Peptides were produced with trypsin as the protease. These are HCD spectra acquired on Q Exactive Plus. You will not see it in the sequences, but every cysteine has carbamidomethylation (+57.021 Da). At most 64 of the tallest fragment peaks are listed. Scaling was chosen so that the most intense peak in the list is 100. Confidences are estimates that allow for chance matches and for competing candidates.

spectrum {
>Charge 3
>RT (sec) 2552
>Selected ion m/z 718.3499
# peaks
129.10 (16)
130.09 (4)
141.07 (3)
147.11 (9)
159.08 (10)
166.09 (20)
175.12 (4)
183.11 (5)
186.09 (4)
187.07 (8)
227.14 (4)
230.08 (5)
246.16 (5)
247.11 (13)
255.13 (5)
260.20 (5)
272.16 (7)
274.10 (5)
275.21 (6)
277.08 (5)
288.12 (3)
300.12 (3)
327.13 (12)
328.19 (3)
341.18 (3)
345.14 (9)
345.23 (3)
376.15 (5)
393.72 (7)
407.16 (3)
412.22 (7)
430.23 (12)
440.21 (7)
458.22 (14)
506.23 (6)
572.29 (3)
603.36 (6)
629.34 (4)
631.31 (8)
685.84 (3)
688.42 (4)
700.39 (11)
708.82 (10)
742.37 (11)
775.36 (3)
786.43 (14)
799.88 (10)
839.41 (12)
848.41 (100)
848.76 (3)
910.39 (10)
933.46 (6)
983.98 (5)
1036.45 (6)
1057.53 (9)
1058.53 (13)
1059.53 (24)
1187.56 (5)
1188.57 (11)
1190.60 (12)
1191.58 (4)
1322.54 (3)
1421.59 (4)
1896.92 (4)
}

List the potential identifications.
ADTGLPN[Deamidated]GHVSSTEPGEEVKK (near certain)

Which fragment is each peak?
y1-18	129.10
y1-17	130.09
y1	147.11
a2	159.08
b2	187.07
internal TGL	272.16
internal DTG	274.10
y2	275.21
b3	288.12
b4-18	327.13
b4	345.14
y7^2+	393.72
a5	430.23
b5-18	440.21
b5	458.22
internal PN[Deamidated]GHV	506.23
y14^2+	742.37
y7	786.43
y15^2+	799.88
y16-18^2+	839.41
y16^2+	848.41
y18^2+	933.46
y19^2+	983.98
y11	1190.60

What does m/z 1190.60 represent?
At m/z 1190.60 the ion is y11, which denotes the last 11 residues (SSTEPGEEVKK), charge 1+.

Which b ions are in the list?
b2, b3, b4 and b5.

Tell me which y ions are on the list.
y1, y2, y7, y11, y14, y15, y16, y18 and y19.